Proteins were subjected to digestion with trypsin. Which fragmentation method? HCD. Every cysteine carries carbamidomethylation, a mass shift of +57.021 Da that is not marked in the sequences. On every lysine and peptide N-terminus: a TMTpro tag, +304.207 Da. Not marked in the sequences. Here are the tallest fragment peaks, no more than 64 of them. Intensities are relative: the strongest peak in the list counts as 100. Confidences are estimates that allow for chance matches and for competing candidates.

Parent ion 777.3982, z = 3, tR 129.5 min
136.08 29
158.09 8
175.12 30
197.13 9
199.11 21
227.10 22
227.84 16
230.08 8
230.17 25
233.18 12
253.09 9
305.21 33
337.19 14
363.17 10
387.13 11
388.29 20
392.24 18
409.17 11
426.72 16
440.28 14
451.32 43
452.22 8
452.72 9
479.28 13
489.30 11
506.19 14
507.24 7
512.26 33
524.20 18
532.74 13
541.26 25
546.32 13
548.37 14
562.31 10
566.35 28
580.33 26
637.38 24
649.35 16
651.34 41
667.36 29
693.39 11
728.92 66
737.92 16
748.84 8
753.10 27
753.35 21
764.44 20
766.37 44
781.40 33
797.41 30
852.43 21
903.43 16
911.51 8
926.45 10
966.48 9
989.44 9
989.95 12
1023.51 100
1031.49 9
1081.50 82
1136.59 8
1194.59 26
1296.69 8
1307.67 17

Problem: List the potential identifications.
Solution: SSTSNANDIIPECADK
Confidence: 99%

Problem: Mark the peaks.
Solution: 199.11: internal-PE-CO, 227.10: internal-PE, 230.08: internal-ND, 305.21: intact tag, 387.13: internal-PEC, 392.24: b1, 451.32: y1, 479.28: b2, 512.26: y6^2, 562.31: b3-H2O, 566.35: y2, 580.33: b3, 637.38: y3, 649.35: b4-H2O, 667.36: b4, 781.40: b5, 797.41: y4, 852.43: b6, 926.45: y5, 966.48: b7, 1023.51: y6, 1081.50: b8, 1136.59: y7, 1194.59: b9, 1307.67: b10

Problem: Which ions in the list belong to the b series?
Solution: b1, b2, b3, b4, b5, b6, b7, b8, b9 and b10.